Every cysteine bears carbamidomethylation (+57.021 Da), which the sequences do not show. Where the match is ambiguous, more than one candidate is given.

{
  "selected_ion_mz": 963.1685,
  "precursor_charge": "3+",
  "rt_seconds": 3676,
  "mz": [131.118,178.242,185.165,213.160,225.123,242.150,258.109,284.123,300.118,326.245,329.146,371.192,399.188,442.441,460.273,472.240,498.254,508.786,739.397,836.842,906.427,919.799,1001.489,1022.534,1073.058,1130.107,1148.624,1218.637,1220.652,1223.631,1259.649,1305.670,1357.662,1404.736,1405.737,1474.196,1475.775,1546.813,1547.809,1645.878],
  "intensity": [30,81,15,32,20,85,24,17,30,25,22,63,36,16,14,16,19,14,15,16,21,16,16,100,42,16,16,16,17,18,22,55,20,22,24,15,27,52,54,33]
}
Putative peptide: IQEATSLTPSDVVAAVSALKDEMAAELK (probable)
Mods: none
Chemical formula: C124H211N31O45S
Monoisotopic mass: 2886.4896 Da
Matched intensity: 65%
Cleavages seen: 13 of 27
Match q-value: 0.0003
What each peak is:
| m/z | ion |
|---|---|
| 1022.53 | y20 2+ |
| 242.15 | b2 |
| 371.19 | b3 |
| 1305.67 | y12 |
| 1547.81 | y15 iso1 |
| 1546.81 | y15 |
| 1073.06 | y21 2+ |
| 399.19 | int PSDV |
| 1645.88 | y16 |
| 300.12 | int PSD |
| 1475.78 | y14 |
| 258.11 | int QE |
| 1405.74 | y13 iso1 |
| 1404.74 | y13 |
| 329.15 | int QEA |
| 906.43 | y8 |
| 225.12 | b2-NH3 |
| 498.25 | int PSDVV |
| 1223.63 | y24 2+ |
| 1218.64 | y11 |
| 460.27 | y4 |

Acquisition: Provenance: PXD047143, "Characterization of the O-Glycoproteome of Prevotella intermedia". The sample under study is from Prevotella intermedia ATCC 25611 = DSM 20706. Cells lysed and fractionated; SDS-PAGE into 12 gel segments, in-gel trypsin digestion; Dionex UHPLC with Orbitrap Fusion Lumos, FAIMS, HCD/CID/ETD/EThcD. Conditions of this sample: strain: ATCC 25611. Digestion: trypsin. How were the spectra acquired? On Orbitrap Fusion Lumos, using HCD.